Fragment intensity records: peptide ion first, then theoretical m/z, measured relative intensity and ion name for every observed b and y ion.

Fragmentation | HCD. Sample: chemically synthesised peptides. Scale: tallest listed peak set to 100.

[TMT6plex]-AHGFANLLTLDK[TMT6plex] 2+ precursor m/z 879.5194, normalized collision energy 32
m=301.207 i=27 b1
m=376.276 i=100 y1
m=414.222 i=3 b6++
m=438.266 i=27 b2
m=470.764 i=4 b7++
m=491.303 i=17 y2
m=495.288 i=13 b3
m=604.387 i=13 y3
m=642.356 i=20 b4
m=705.434 i=26 y4
m=713.393 i=13 b5
m=729.419 i=24 y11++
m=818.518 i=20 y5
m=827.436 i=15 b6
m=931.603 i=10 y6
m=940.520 i=17 b7
m=1045.646 i=12 y7
m=1053.604 i=16 b8
m=1116.683 i=14 y8
m=1154.652 i=7 b9
m=1263.751 i=8 y9
m=1267.736 i=4 b10
m=1320.772 i=23 y10
m=1382.763 i=32 b11
m=1457.831 i=12 y11

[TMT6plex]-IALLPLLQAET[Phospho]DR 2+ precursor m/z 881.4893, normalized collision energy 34
m=175.119 i=41 y1
m=290.146 i=33 y2
m=343.254 i=56 b1
m=414.291 i=50 b2
m=527.375 i=84 b3
m=640.460 i=100 b4
m=850.596 i=15 b6
m=963.680 i=12 b7
m=1091.739 i=10 b8
m=1122.519 i=11 y9
m=1162.776 i=6 b9
m=1235.603 i=6 y10
m=1291.819 i=8 b10
m=1348.687 i=4 y11

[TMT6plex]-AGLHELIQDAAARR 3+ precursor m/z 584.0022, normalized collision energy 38
m=175.119 i=32 y1
m=237.151 i=1 y4++
m=272.669 i=34 y5++
m=301.207 i=2 b1
m=304.690 i=48 b4++
m=330.183 i=1 y6++
m=331.220 i=1 y2
m=358.229 i=6 b2
m=369.211 i=100 b5++
m=394.212 i=4 y7++
m=402.257 i=2 y3
m=425.753 i=36 b6++
m=450.754 i=4 y8++
m=471.313 i=33 b3
m=473.294 i=4 y4
m=482.295 i=4 b7++
m=507.296 i=8 y9++
m=544.331 i=11 y5
m=546.324 i=2 b8++
m=571.817 i=2 y10++
m=603.838 i=3 b9++
m=608.372 i=11 b4
m=639.356 i=1 b10++
m=640.347 i=3 y11++
m=659.358 i=5 y6
m=696.889 i=1 y12++
m=737.414 i=11 b5
m=787.417 i=9 y7
m=788.444 i=11 b13++
m=850.498 i=5 b6
m=900.501 i=4 y8
m=1013.585 i=2 y9
m=1206.668 i=3 b9

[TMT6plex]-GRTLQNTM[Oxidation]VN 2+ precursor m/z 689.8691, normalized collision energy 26
m=133.061 i=6 y1
m=232.129 i=6 y2
m=500.790 i=6 b7++
m=574.308 i=62 b8++
m=623.842 i=100 b9++
m=785.483 i=6 b5
m=899.526 i=6 b6
m=1000.574 i=6 b7
m=1147.609 i=6 b8

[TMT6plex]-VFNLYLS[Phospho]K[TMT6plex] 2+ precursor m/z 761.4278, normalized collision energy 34
m=329.239 i=89 b1
m=376.276 i=51 y1
m=476.307 i=35 b2
m=543.274 i=3 y2
m=590.350 i=58 b3
m=703.434 i=100 b4
m=866.497 i=40 b5
m=979.581 i=17 b6
m=1193.617 i=4 y7

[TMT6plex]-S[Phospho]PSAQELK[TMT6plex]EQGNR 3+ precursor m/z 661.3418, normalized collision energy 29
m=175.119 i=13 y1
m=346.183 i=3 y3
m=397.169 i=73 b1
m=474.242 i=12 y4
m=480.775 i=3 y6++
m=537.317 i=13 y7++
m=601.838 i=5 y8++
m=603.284 i=4 y5
m=665.867 i=5 y9++
m=690.370 i=6 b8++
m=701.386 i=8 y10++
m=744.902 i=3 y11++
m=754.892 i=9 b9++
m=793.428 i=100 y12++
m=818.921 i=4 b10++
m=847.432 i=2 b11++
m=904.453 i=7 b12++
m=909.392 i=3 b6

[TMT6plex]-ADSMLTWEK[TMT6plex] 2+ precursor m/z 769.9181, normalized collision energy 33
m=301.207 i=30 b1
m=376.276 i=80 y1
m=416.234 i=100 b2
m=503.266 i=20 b3
m=505.318 i=30 y2
m=634.307 i=30 b4
m=691.398 i=30 y3
m=747.391 i=40 b5
m=792.445 i=30 y4
m=848.439 i=20 b6
m=905.529 i=10 y5
m=1123.602 i=20 y7
m=1163.560 i=10 b8

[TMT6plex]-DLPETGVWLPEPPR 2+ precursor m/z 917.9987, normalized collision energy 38
m=175.119 i=17 y1
m=272.172 i=5 y2
m=345.197 i=100 b1
m=369.224 i=68 y3
m=458.281 i=33 b2
m=498.267 i=1 y4
m=555.334 i=3 b3
m=595.320 i=12 y5
m=684.377 i=6 b4
m=708.404 i=3 y6
m=785.424 i=4 b5
m=842.446 i=9 b6
m=894.483 i=3 y7
m=941.514 i=11 b7
m=1050.573 i=3 y9
m=1127.593 i=5 b8
m=1151.621 i=4 y10
m=1240.677 i=3 b9
m=1377.716 i=10 y12
m=1490.800 i=4 y13

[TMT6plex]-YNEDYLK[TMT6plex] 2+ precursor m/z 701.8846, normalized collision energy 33
m=376.276 i=63 y1
m=393.234 i=46 b1
m=489.360 i=30 y2
m=507.276 i=19 b2
m=636.319 i=23 b3
m=652.423 i=100 y3
m=751.346 i=100 b4
m=767.450 i=25 y4
m=896.493 i=11 y5
m=914.409 i=26 b5
m=1010.536 i=35 y6
m=1027.493 i=22 b6

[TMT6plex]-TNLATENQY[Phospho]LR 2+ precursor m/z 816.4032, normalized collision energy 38
m=175.119 i=100 y1
m=288.203 i=11 y2
m=331.218 i=56 b1
m=445.261 i=68 b2
m=531.233 i=9 y3
m=558.345 i=62 b3
m=629.382 i=68 b4
m=659.291 i=8 y4
m=730.430 i=27 b5
m=773.334 i=40 y5
m=859.472 i=32 b6
m=902.377 i=9 y6
m=973.515 i=19 b7
m=1003.424 i=26 y7
m=1074.462 i=28 y8
m=1101.574 i=15 b8
m=1187.546 i=13 y9
m=1301.589 i=12 y10
m=1344.603 i=9 b9
m=1457.688 i=19 b10

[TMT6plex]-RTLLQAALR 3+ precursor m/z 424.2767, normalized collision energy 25
m=175.119 i=100 y1
m=180.124 i=1 y3++
m=193.639 i=15 b1++
m=215.642 i=4 y4++
m=244.163 i=23 b2++
m=279.672 i=7 y5++
m=288.203 i=7 y2
m=300.705 i=11 b3++
m=336.214 i=4 y6++
m=357.247 i=22 b4++
m=359.240 i=24 y3
m=386.271 i=1 b1
m=421.276 i=23 b5++
m=430.277 i=39 y4
m=456.795 i=35 b6++
m=492.314 i=83 b7++
m=548.856 i=51 b8++
m=558.336 i=52 y5
m=671.420 i=10 y6
m=784.504 i=8 y7
m=885.552 i=4 y8
m=983.620 i=8 b7

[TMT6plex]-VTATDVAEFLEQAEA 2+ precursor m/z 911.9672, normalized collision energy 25
m=219.098 i=3 y2
m=290.135 i=5 y3
m=329.239 i=4 b1
m=418.193 i=14 y4
m=430.286 i=1 b2
m=501.323 i=3 b3
m=547.236 i=6 y5
m=602.371 i=3 b4
m=660.320 i=4 y6
m=717.398 i=9 b5
m=807.388 i=4 y7
m=816.466 i=34 b6
m=887.504 i=31 b7
m=1016.546 i=100 b8
m=1163.615 i=55 b9
m=1276.699 i=43 b10
m=1405.741 i=34 b11
m=1533.800 i=5 b12

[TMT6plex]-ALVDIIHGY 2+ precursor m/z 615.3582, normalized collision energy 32
m=239.103 i=2 y2
m=301.207 i=4 b1
m=376.162 i=71 y3
m=414.291 i=6 b2
m=489.246 i=5 y4
m=496.311 i=43 b7++
m=513.360 i=7 b3
m=524.821 i=29 b8++
m=602.330 i=5 y5
m=628.387 i=72 b4
m=741.471 i=85 b5
m=854.555 i=100 b6